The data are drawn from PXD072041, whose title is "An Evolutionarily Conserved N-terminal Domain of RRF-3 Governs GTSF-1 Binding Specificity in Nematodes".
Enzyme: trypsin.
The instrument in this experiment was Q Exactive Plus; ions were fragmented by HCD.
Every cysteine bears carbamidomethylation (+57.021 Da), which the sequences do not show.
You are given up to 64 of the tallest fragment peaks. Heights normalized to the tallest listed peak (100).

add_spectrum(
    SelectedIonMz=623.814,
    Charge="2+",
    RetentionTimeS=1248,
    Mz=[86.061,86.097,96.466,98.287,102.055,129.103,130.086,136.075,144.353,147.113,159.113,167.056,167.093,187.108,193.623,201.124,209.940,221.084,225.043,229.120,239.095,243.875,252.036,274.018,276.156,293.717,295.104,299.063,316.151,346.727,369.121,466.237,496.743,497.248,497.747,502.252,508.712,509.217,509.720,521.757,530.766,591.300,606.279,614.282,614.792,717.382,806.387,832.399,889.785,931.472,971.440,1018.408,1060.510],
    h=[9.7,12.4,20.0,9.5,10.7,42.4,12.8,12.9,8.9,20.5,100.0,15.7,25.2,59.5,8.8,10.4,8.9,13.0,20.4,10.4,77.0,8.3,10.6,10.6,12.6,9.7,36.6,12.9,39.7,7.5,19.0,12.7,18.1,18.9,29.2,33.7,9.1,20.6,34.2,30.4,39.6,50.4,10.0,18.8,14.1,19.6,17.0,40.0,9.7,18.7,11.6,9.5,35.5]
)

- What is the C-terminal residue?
  K = lysine.

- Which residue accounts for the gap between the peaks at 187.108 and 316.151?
  Difference 129.043, in line with glutamate (E) (residue mass 129.043).

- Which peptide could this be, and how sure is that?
  SVEVDSKPEEK (0.99)

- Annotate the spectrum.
  a2 = 159.113; b2 = 187.108; y1-H2O = 129.103; y7 = 832.399; b3 = 316.151; y9++ = 530.766; y9 = 1060.510; y4 = 502.252; y9-H2O++ = 521.757; y1 = 147.113; y6 = 717.382; y8 = 931.472; y1-NH3 = 130.086; y8++ = 466.237; y2 = 276.156; imm(E) = 102.055; int. VE = 229.120; int. VE-CO = 201.124

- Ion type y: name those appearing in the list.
  y1, y2, y4, y6, y7, y8 and y9.

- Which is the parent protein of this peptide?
  Strl-1 (WBGene00093127, A0A2A6BTL0, Pristionchus pacificus), residues 173 to 183.

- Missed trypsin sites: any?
  It has none.

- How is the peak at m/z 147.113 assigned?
  m/z 147.113: y1, the last residue (K), charge 1+.